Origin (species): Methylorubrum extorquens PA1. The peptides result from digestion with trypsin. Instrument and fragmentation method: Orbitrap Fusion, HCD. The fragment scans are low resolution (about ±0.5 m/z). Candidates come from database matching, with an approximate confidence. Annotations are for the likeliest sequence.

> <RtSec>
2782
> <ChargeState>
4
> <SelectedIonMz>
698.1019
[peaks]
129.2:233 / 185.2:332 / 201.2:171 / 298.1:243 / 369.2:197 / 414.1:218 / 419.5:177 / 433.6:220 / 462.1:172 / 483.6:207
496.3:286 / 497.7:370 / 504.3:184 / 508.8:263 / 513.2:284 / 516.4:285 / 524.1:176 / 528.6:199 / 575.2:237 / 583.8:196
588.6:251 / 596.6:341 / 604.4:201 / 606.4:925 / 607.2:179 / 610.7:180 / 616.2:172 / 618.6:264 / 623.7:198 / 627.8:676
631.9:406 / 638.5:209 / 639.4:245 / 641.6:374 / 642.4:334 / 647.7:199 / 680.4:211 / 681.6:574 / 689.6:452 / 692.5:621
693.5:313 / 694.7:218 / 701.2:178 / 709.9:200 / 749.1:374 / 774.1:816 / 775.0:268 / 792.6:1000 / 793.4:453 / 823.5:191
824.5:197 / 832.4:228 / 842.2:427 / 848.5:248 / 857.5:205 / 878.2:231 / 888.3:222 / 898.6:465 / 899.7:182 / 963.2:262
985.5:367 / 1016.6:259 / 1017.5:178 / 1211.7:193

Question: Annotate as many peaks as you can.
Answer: {"857.5": "y_7", "985.5": "y_8 +K", "1211.7": "y_10 +PE", "606.4": "y_10(2+)", "692.5": "y_12(2+) +TA", "462.1": "y_12(3+)", "749.1": "y_13(2+) +I", "792.6": "y_14(2+) +S", "842.2": "y_15(2+) +V", "898.6": "y_16(2+) +L", "963.2": "y_17(2+) +E", "524.1": "b_4", "433.6": "b_7(2+) +NKV", "497.7": "b_8(2+) +E", "496.3": "a_4"}

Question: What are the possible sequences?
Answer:
#1 [Gln->pyro-Glu]-QHQFNKVELVSITAPEKSAEEHER - 0.99

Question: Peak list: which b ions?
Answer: b4, b7 and b8.